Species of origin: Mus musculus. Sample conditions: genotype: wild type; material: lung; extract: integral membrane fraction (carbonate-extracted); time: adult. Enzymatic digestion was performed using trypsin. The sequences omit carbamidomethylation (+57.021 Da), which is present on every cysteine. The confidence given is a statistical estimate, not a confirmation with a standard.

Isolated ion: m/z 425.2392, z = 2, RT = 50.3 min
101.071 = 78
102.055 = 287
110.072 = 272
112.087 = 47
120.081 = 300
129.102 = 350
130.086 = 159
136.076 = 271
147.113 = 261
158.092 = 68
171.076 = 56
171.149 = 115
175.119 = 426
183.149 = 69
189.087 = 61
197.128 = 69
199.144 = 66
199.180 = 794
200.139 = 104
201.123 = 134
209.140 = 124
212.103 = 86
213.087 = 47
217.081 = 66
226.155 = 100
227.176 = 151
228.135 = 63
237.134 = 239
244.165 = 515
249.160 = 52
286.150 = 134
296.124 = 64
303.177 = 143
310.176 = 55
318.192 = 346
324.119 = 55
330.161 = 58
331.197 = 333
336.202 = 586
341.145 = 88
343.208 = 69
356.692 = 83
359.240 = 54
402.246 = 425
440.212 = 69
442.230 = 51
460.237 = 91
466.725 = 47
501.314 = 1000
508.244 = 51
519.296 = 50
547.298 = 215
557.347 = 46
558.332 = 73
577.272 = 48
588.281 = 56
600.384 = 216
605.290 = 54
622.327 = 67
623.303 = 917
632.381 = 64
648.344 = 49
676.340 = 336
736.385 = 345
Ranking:
1. LLYESPK 99%
Modifications: none
Intensity explained: 40%
Species: Mus musculus
What each peak is: y5 = 623.303, a2 = 199.180, y2 = 244.165, y1-H2O = 129.102, y6 = 736.385, y3 = 331.197, immonium E = 102.055, immonium Y = 136.076, y1 = 147.113, y1-NH3 = 130.086, b2 = 227.176, y2-H2O = 226.155, y4 = 460.237, y5-H2O = 605.290, y4-H2O = 442.230
Likely also present: HVVPNEVVVQR, charge 3, m/z 425.91; its peaks: y1 = 175.119, b2 = 237.134, y2 = 303.177, b3 = 336.202, y3 = 402.246, y4 = 501.314, b5 = 547.298, y5 = 600.384, b6 = 676.340